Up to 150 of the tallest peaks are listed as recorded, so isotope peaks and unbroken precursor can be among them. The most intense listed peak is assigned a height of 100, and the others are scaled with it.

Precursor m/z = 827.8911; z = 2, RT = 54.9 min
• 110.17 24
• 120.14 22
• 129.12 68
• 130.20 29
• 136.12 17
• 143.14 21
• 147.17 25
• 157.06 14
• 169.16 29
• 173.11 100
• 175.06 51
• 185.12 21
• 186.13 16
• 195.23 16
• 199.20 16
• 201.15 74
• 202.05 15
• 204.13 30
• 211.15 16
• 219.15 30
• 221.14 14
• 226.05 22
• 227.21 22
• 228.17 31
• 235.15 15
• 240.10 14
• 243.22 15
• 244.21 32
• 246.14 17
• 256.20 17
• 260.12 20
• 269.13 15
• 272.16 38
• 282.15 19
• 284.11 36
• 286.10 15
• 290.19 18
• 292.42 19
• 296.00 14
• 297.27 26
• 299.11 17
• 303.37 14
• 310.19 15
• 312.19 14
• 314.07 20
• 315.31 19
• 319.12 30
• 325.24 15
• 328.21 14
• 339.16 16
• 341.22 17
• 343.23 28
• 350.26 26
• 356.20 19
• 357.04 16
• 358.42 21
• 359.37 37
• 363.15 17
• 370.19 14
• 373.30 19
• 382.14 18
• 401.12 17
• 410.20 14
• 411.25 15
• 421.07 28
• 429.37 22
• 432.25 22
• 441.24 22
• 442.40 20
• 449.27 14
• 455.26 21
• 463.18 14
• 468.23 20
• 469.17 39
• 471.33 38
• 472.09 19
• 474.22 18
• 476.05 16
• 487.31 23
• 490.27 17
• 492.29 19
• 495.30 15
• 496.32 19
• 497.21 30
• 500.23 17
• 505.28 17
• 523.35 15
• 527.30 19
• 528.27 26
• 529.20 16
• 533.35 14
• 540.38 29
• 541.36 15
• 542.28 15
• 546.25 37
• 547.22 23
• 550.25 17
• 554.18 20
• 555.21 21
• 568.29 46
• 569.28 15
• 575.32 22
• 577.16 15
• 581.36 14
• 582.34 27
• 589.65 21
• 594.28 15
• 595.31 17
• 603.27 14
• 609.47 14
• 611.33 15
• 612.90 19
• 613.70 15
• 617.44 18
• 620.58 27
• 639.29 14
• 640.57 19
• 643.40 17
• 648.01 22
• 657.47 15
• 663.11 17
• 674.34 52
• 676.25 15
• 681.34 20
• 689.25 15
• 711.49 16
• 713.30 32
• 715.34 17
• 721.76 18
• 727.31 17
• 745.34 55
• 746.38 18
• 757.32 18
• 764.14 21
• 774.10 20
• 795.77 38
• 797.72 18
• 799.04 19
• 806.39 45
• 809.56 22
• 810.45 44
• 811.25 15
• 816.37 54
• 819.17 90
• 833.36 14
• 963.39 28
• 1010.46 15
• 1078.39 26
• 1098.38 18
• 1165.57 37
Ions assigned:
147.17 → y1 +K
204.13 → y2 +G
319.12 → y3 +D
432.25 → y4 +I
546.25 → y5 +N
674.34 → y7 +GA
745.34 → y8 +A
816.37 → y9 +A
1165.57 → y12 +SDF
201.15 → b2 +TV
272.16 → b3 +A
343.23 → b4 +A
490.27 → b5 +M(ox)
577.16 → b6 +S
129.12 → y1-18
528.27 → y5-18
325.24 → b4-18
173.11 → a2
244.21 → a3
963.39 → y10 or b10-18
819.17 → parent-18^2
120.14 → Imm-F
746.38 → y8 13C
Peptide: TVAAM(ox)SDFAAGANIDGK
Confidence: near certain, 99%
Mods: oxidation on M5
Monoisotopic mass: 1653.7668 Da
Precursor neutral mass: 1653.768 Da
Residues whose order the peaks leave open: T1-V2, D7-F8, G11-A12

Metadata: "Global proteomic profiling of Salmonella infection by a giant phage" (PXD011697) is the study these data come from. The sample comes from Salmonella phage SPN3US. Recorded for this sample: material: cells; medium: M9CA medium with glucose. Enzyme: trypsin. Run on Orbitrap Fusion Lumos. Fragments were measured at unit resolution, so match them within 0.5 m/z.